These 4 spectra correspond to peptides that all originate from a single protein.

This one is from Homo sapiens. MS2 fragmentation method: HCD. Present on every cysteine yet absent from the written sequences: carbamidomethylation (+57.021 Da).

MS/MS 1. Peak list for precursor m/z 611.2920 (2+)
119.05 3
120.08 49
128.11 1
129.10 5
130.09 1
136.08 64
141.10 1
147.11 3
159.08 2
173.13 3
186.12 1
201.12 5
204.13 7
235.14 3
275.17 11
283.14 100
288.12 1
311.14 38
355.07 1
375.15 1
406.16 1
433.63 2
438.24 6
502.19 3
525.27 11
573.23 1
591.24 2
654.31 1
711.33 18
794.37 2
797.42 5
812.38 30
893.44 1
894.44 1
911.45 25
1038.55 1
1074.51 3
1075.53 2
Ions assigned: y1 147.11 | y2 204.13 | y3 275.17 | y4 438.24 | y5 525.27 | y6 654.31 | y7 711.33 | y8 812.38 | y9 911.45 | y10 1074.51 | b2 311.14 | y1-18 129.10 | y1-17 130.09 | y2-18 186.12 | y8-18 794.37 | y9-18 893.44 | a2 283.14 | TG internal 159.08 | VT-28 internal 173.13 | VT internal 201.12 | TGE internal 288.12 | TGES internal 375.15 | F immonium 120.08 | Y immonium 136.08 | y9-18 isotope 894.44
Top candidate: FYVTGESYAGK
Reliability: very high, 99%

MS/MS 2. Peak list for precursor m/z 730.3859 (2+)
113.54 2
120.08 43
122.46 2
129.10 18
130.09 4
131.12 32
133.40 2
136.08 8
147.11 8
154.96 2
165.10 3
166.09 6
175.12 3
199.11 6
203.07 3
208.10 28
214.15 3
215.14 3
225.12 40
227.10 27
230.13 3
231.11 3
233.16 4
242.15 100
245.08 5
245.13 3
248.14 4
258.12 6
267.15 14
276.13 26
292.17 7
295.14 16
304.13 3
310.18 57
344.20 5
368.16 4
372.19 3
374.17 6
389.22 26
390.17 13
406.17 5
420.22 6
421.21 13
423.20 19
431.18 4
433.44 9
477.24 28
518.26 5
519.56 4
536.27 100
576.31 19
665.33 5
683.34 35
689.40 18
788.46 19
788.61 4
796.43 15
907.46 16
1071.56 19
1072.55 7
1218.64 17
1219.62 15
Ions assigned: y1 147.11 | y2 310.18 | y4 536.27 | y5 683.34 | y6 796.43 | y8 1071.56 | b2 242.15 | b3 389.22 | y1-18 129.10 | y1-17 130.09 | y2-18 292.17 | y3-18 421.21 | y4-18 518.26 | y5-18 665.33 | b2-17 225.12 | b3-17 372.19 | a2 214.15 | PE-28 internal 199.11 | PE internal 227.10 | FP internal 245.13 | QF-28 internal 248.14 | FF-28 internal 267.15 | QF internal 276.13 | FF internal 295.14 | FPE internal 374.17 | PEY internal 390.17 | QFF internal 423.20 | F immonium 120.08 | Y immonium 136.08
Top candidate: IQFFQIFPEYK
Reliability: very high, 99%

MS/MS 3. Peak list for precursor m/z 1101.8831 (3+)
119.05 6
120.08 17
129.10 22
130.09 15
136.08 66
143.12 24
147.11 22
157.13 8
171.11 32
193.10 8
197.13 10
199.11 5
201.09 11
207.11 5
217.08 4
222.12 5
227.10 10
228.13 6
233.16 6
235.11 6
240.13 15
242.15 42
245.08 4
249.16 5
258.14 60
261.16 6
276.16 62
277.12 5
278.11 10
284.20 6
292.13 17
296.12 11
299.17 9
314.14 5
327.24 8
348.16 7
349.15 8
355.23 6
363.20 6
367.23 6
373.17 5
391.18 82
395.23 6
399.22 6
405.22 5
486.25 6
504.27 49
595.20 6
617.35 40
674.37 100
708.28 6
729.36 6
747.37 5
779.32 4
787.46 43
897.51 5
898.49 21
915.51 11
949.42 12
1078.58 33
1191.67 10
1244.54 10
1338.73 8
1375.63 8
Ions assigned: y1 147.11 | y2 276.16 | y3 391.18 | y4 504.27 | y5 617.35 | y6 674.37 | y7 787.46 | y8 915.51 | y9 1078.58 | y10 1191.67 | y11 1338.73 | b2 171.11 | b3 242.15 | b4 355.23 | b8 747.37 | b10 949.42 | b14 1375.63 | y1-18 129.10 | y1-17 130.09 | y2-18 258.14 | y3-18 373.17 | y4-18 486.25 | y8-18 897.51 | y8-17 898.49 | b8-18 729.36 | b13-18 1244.54 | a2 143.12 | a4 327.24 | PE-28 internal 199.11 | AE internal 201.09 | YA-28 internal 207.11 | ES internal 217.08 | PE internal 227.10 | IGG internal 228.13 | FL-28 internal 233.16 | YA internal 235.11 | DE internal 245.08 | FL internal 261.16 | EF internal 277.12 | GGY internal 278.11 | IIG internal 284.20 | YQ internal 292.13 | PES-18 internal 296.12 | QIG internal 299.17 | PES internal 314.14 | AEF internal 348.16 | GGYA internal 349.15 | GLLD internal 399.22 | LYQ internal 405.22 | F immonium 120.08 | Y immonium 136.08
Top candidate: GIAIGDGYSDPESIIGGYAEFLYQIGLLDEK
Reliability: very high, 99%

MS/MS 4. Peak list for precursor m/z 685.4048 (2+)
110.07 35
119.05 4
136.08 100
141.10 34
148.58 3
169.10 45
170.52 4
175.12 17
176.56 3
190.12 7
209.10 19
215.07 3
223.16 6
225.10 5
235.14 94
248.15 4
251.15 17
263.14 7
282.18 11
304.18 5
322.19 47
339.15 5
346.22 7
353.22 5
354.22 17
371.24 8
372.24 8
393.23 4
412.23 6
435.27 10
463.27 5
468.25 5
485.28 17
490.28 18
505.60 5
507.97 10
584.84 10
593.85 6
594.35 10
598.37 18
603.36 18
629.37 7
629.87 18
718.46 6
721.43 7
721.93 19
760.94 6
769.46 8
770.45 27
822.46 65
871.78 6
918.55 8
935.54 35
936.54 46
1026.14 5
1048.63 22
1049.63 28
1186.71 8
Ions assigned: y1 175.12 | y3 371.24 | y4 485.28 | y5 598.37 | y7 822.46 | y8 935.54 | y9 1048.63 | b3 322.19 | b4 435.27 | y3-17 354.22 | y4-17 468.25 | y10-17^2 584.84 | b3-18 304.18 | H immonium 110.07 | y9 isotope 1049.63
Top candidate: IAHLIHSLNPVR
Reliability: very high, 99%

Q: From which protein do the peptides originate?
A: Probable serine carboxypeptidase CPVL (CPVL, Q9H3G5).

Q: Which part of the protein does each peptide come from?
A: IQFFQIFPEYK (184-194), FYVTGESYAGK (198-208), IAHLIHSLNPVR (213-224), GIAIGDGYSDPESIIGGYAEFLYQIGLLDEK (232-262).

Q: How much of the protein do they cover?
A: The peptides cover 65 of the 476 residues, i.e. 14%.